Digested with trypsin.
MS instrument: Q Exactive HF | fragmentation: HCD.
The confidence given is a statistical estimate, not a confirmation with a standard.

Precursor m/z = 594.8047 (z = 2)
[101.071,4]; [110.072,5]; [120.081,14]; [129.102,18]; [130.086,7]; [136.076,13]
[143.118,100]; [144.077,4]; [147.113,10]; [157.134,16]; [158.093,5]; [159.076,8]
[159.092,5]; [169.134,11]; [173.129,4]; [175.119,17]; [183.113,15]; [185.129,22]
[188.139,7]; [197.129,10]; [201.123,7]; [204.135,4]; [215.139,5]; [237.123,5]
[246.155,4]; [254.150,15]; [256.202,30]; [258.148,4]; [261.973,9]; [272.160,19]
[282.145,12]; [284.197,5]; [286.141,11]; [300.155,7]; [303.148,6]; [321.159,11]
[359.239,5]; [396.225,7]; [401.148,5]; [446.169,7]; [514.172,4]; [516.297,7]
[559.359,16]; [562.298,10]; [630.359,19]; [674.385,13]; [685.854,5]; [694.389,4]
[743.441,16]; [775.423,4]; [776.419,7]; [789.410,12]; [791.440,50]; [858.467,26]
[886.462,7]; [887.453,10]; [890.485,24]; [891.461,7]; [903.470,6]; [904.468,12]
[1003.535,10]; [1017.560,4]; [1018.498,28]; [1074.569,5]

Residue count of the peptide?
10 residues long.

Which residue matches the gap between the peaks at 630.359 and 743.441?
Subtraction gives 113.082, which matches the residue mass of leucine or isoleucine (L/I) (113.084).

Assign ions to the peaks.
- 143.12: a1
- 158.09: y1-NH3
- 175.12: y1
- 246.16: y2
- 300.16: int DIA
- 303.15: a2
- 359.24: y3
- 446.17: b3
- 630.36: y6
- 743.44: y7
- 858.47: y8
- 1018.50: y9

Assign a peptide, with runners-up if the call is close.
(cam)-IC(cam)DIAAELAR
Estimated confidence: 90%

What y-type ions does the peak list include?
y1, y2, y3, y6, y7, y8 and y9.

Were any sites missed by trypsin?
None.

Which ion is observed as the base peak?
m/z 143.118: a1, the first residue (I), charge 1+, minus CO.